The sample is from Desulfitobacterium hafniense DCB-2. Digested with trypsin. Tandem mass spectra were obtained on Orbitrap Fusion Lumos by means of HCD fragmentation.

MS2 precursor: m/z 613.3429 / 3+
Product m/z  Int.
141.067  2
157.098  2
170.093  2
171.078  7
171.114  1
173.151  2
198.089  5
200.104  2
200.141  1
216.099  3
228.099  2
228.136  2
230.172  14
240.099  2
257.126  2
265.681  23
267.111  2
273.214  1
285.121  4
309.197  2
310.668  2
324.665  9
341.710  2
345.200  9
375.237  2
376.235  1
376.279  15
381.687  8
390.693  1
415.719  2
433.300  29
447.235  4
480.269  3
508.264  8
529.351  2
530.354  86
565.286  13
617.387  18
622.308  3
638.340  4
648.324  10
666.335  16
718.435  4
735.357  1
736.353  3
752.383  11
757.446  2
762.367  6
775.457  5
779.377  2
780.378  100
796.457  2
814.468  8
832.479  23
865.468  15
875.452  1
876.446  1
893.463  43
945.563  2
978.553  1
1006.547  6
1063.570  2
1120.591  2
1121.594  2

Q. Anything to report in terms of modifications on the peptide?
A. Yes, the following: a TMT 6/10/11-plex tag on the N-terminus and a TMT 6/10/11-plex tag on K14.

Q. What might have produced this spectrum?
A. (+229.16)-DYGTNLIGGTSPGK(+229.16) (prob. 0.99)

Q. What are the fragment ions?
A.
* 780.378 = b5
* 530.354 = y3
* 893.463 = b6
* 433.300 = y2
* 832.479 = y7
* 265.681 = y3++
* 617.387 = y4
* 666.335 = b4
* 376.279 = y1
* 865.468 = a6
* 230.172 = tag ion
* 565.286 = b3
* 752.383 = a5
* 648.324 = b4-H2O
* 345.200 = b1
* 814.468 = y7-H2O
* 508.264 = b2
* 762.367 = b5-H2O
* 1006.547 = b7
* 198.089 = internal-TN-H2O
* 775.457 = y6
* 638.340 = a4
* 718.435 = y5
* 216.099 = internal-TN
* 480.269 = a2
* 1063.570 = b8
* 945.563 = y8
* 309.197 = y4++
* 1121.594 = b9 13C
* 1120.591 = b9
* 228.136 = internal-NL
* 757.446 = y6-H2O
* 171.114 = internal-IG
* 978.553 = a7
* 200.141 = internal-NL-CO
* 875.452 = b6-H2O

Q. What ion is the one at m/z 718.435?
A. It is y5 at m/z 718.435: the last 5 residues (TSPGK), charge 1+.

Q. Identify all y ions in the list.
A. y1, y2, y3, y4, y5, y6, y7 and y8.

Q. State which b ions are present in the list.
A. b1, b2, b3, b4, b5, b6, b7, b8 and b9.

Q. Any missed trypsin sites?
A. It has none.